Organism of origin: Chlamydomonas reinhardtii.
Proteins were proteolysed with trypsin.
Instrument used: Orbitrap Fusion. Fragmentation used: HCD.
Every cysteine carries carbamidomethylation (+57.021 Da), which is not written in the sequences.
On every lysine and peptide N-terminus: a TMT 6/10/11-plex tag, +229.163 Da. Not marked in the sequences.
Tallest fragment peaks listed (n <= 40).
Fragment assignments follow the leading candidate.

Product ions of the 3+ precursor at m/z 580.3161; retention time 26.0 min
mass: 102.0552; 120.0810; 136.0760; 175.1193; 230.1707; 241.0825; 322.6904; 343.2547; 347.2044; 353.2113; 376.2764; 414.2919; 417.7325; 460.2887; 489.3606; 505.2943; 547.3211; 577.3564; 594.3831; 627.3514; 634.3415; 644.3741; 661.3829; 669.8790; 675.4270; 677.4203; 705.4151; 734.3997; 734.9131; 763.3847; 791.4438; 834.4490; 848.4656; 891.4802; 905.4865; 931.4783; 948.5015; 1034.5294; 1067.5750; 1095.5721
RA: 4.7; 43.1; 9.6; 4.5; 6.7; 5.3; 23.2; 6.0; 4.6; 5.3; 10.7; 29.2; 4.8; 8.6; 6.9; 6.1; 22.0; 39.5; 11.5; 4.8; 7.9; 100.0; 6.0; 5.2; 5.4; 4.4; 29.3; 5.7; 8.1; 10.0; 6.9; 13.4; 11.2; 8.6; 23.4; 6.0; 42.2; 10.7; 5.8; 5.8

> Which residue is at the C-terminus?
It is arginine (R).

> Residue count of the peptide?
The peptide has 14 residues.

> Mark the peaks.
m/z 175.1193: y1 +R
m/z 347.2044: y3 +AT
m/z 460.2887: y4 +L
m/z 547.3211: y5 +S
m/z 644.3741: y6 +P
m/z 322.6904: y6^2+
m/z 791.4438: y7 +F
m/z 848.4656: y8 +G
m/z 905.4865: y9 +G
m/z 1034.5294: y10 +E
m/z 343.2547: b1 +L
m/z 414.2919: b2 +A
m/z 577.3564: b3 +Y
m/z 705.4151: b4 +Q
m/z 891.4802: b6 +EG
m/z 948.5015: b7 +G
m/z 1095.5721: b8 +F
m/z 627.3514: y6-NH3
m/z 931.4783: b7-NH3
m/z 677.4203: a4
m/z 1067.5750: a8
m/z 102.0552: imm(E)
m/z 120.0810: imm(F)
m/z 136.0760: imm(Y)
m/z 230.1707: intact tag

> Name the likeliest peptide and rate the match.
LAYQEGGFPSLATR
Estimated confidence: 99%